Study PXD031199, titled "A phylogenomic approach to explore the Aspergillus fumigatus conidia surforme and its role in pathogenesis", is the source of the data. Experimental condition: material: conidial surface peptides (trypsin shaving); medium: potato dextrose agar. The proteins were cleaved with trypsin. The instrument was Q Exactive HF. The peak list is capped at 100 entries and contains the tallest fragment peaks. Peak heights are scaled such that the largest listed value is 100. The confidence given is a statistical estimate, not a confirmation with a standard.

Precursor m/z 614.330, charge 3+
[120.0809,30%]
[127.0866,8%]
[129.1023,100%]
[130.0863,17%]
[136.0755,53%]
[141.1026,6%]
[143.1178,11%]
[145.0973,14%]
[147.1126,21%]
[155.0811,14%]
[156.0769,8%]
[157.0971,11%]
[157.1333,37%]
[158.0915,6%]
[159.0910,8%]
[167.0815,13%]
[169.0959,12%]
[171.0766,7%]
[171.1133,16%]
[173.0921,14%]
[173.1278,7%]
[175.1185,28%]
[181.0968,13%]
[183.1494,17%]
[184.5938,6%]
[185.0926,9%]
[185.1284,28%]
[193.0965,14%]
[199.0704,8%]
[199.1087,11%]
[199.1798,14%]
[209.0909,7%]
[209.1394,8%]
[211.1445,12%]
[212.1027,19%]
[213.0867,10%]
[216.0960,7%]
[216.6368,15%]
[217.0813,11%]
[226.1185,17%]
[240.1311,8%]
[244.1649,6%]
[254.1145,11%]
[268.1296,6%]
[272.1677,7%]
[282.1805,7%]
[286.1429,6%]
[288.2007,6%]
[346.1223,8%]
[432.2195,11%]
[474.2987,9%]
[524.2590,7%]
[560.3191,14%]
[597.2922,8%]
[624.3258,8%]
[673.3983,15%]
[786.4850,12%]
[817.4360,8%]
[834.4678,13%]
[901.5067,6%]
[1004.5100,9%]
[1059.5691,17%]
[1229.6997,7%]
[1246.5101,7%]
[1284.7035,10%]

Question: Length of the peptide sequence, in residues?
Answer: Its length is 17 residues.

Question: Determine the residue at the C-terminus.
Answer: Arginine, R.

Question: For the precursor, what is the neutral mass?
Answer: M = (m/z − 1.00728) × 3 = 1839.968 Da.

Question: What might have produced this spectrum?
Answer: ALTPSSPQGTDLLKQER
Assignment confidence: secure, 99%

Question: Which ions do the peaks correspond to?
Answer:
  157.1333 a2
  158.0915 y1-NH3
  175.1185 y1
  185.1284 b2
  432.2195 y3
  560.3191 y4
  673.3983 y5
  786.4850 y6
  901.5067 y7
  1059.5691 y9
  1284.7035 y11

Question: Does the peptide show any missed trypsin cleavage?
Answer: 1, on the C-terminal side of K14.